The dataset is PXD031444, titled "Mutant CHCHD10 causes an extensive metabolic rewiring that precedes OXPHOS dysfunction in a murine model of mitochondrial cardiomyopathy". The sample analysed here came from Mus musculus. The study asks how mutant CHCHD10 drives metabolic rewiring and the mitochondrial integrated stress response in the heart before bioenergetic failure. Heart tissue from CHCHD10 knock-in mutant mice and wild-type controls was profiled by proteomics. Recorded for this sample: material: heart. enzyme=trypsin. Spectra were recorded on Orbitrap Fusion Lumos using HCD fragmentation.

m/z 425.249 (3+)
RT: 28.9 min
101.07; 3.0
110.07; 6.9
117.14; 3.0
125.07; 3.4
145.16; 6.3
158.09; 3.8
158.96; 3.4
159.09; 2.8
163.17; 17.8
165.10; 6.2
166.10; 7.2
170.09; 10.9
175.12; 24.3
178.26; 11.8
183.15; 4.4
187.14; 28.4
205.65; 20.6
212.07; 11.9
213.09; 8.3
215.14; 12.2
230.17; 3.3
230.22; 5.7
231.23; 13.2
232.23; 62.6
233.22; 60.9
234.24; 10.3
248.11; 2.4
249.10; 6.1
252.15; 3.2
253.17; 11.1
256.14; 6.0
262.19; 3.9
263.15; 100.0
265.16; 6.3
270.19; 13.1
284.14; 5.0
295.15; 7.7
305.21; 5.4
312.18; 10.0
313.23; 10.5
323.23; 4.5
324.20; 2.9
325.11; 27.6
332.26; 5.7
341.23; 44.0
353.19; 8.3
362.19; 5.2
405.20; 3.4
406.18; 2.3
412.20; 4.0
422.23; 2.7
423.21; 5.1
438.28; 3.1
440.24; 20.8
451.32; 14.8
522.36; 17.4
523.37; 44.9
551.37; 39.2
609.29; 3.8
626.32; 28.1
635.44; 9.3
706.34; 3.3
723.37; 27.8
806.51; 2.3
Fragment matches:
175.12: y1 +R
312.18: y2 +H
440.24: y3 +Q
626.32: y4 +W
723.37: y5 +P
362.19: y5(2+)
270.19: b2 +LR
341.23: b3 +A
438.28: b4 +P
551.37: b5 +L
158.09: y1-17
295.15: y2-17
422.23: y3-18
423.21: y3-17
609.29: y4-17
706.34: y5-17
253.17: b2-17
324.20: b3-17
313.23: a3
523.37: a5
412.20: int(PWQ)
101.07: imm. Q
110.07: imm. H
159.09: imm. W
Call: LRAPLPWQHR
Assignment confidence: 0.99
Competing matches: none
Chemical formula: C59H92N20O12
Calculated monoisotopic mass: 1272.7204 Da
Share of listed intensity explained: 38%
Bond coverage: 8 of 9
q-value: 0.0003
Protein's organism: Mus musculus
Observed mass: 1272.725 Da
Residues the ladder does not order: L1-R2